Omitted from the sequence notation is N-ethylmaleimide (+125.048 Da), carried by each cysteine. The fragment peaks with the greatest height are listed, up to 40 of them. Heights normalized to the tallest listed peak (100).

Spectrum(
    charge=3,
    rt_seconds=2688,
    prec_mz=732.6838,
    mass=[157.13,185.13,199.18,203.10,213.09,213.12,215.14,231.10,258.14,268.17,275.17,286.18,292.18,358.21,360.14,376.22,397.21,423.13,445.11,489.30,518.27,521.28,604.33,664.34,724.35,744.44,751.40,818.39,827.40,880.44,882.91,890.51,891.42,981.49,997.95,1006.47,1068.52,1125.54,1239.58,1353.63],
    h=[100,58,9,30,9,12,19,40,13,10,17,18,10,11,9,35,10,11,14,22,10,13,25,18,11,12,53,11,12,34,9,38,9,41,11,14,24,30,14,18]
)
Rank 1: ALTEEGK(+114.04)NNGSTEFDLTQK
Match probability: 99%
Modified residues: a diglycine remnant of ubiquitin on K7 | Formula: C91H146N26O37 | Calculated monoisotopic mass: 2195.0342 Da | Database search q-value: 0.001 | Species: Caenorhabditis elegans | Cleavage: one end was not made by the enzyme
What each peak is: 157.13 is a2 | 185.13 is b2 | 203.10 is internal-TE-CO | 213.09 is internal-TE-H2O | 215.14 is internal-LT | 231.10 is internal-TE | 258.14 is y2-NH3 | 268.17 is b3-H2O | 275.17 is y2 | 286.18 is b3 | 358.21 is y3-H2O | 360.14 is internal-TEE | 376.22 is y3 | 397.21 is b4-H2O | 489.30 is y4 | 604.33 is y5 | 751.40 is y6 | 818.39 is y14-NH3 2+ | 880.44 is y7 | 891.42 is y15 2+ | 981.49 is y8 | 997.95 is y17-NH3 2+ | 1006.47 is y17 2+ | 1068.52 is y9 | 1125.54 is y10 | 1239.58 is y11 | 1353.63 is y12

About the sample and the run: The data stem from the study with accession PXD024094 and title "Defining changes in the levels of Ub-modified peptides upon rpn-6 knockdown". The specimen is from Caenorhabditis elegans. Conditions of this sample: material: whole worms; genotype: wild type; time: day 5 of adulthood; extract: diGly (K-ε-GG) peptide enrichment; treatment: rpn-6 RNAi. Protein digestion was performed with trypsin. MS/MS on Q Exactive HF, fragmentation by HCD.